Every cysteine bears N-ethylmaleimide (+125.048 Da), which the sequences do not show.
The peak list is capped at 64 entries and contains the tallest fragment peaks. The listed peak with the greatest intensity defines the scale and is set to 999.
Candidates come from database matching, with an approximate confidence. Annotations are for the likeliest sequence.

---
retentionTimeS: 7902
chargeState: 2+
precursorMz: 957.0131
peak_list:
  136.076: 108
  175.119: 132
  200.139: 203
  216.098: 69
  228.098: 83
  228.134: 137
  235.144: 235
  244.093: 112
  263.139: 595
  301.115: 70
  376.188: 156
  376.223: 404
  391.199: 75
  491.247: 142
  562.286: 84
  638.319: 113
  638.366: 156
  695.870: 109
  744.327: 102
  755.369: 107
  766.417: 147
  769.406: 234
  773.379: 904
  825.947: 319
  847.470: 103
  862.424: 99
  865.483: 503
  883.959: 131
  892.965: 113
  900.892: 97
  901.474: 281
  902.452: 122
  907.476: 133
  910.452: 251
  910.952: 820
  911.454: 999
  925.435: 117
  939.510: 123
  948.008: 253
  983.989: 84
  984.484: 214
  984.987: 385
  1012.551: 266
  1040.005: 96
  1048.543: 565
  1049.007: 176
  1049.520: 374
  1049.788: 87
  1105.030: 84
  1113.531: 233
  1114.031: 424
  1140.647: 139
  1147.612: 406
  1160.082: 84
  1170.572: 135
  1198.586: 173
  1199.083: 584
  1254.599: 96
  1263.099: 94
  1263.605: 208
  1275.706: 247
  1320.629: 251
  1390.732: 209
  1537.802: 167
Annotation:
| m/z | ion |
|---|---|
| 491.25 | y(4) |
| 562.29 | y(5) |
| 773.38 | y(7) |
| 901.47 | y(8) |
| 1048.54 | y(9) |
| 1147.61 | y(10) |
| 1275.71 | y(11) |
| 1390.73 | y(12) |
| 695.87 | y(12)++ |
| 1537.80 | y(13) |
| 769.41 | y(13)++ |
| 825.95 | y(14)++ |
| 907.48 | y(15)++ |
| 263.14 | b(2) |
| 376.22 | b(3) |
| 638.32 | b(5) |
| 766.42 | b(6) |
| 865.48 | b(7) |
| 1012.55 | b(8) |
| 1140.65 | b(9) |
| 883.96 | b(15)++ |
| 755.37 | y(7)-H2O |
| 847.47 | b(7)-H2O |
| 235.14 | a(2) |
| 948.01 | precursor-H2O++ |
| 216.10 | internal SQ |
| 376.19 | internal LFD |
| 391.20 | internal FDK |
| 136.08 | imm Y |
Peptide: VYLFDKVFKPNASQEK
ID confidence: secure, 99%
Precursor error: +1.1 ppm
Intensity explained: 49%
Bonds covered: 12 of 15
Measured neutral mass: 1912.012 Da

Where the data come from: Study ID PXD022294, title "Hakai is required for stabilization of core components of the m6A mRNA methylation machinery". The sample analysed here came from Drosophila melanogaster. Conditions of this sample: strain: S2R+; material: cells; genotype: control knockdown (lacZ dsRNA). Peptides were produced with trypsin as the protease. The mass spectrometer used was Q Exactive Plus, with HCD as the fragmentation method.